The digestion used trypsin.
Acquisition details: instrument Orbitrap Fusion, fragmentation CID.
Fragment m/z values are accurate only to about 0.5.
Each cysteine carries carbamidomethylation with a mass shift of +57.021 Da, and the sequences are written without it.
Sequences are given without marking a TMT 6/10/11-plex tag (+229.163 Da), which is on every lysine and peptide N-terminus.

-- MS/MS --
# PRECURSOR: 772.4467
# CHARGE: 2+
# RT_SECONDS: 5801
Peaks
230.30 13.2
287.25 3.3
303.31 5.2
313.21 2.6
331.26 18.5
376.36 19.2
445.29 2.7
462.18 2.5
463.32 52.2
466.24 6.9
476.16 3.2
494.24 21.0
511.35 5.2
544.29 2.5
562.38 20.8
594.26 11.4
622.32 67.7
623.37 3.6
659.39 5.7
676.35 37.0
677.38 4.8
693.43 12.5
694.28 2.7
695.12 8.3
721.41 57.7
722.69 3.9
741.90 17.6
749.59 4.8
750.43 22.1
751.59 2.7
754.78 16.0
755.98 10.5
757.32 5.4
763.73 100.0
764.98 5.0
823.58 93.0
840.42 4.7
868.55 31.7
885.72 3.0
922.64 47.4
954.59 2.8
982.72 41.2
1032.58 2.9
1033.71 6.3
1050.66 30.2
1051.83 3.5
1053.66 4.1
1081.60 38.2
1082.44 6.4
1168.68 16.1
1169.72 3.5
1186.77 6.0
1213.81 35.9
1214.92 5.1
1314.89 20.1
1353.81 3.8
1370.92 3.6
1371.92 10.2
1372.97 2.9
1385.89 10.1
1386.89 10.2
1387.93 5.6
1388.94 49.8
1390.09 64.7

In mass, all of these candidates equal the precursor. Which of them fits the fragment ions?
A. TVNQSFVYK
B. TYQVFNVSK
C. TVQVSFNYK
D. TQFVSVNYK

B
Matched b and y ions per candidate: 5 for A, 17 for B, 5 for C and 4 for D.

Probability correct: 99%
Ions assigned: a1+ (303.31), b1+ (331.26), y1+ (376.36), y2-H2O+ (445.29), y2+ (463.32), a2+ (466.24), b2+ (494.24), y3+ (562.38), a3+ (594.26), b3+ (622.32), b3+ M+1 (623.37), y4-NH3+ (659.39), y4+ (676.35), y4+ M+1 (677.38), a4+ (693.43), b4+ (721.41), precursor-H2O++ (763.73), y5+ (823.58), b5+ (868.55), y6+ (922.64), a6+ (954.59), b6+ (982.72), y7-H2O+ (1032.58), y7-NH3+ (1033.71), y7+ (1050.66), y7+ M+1 (1051.83), a7+ (1053.66), b7+ (1081.60), b7+ M+1 (1082.44), b8+ (1168.68), b8+ M+1 (1169.72), y8+ (1213.81), y8+ M+1 (1214.92)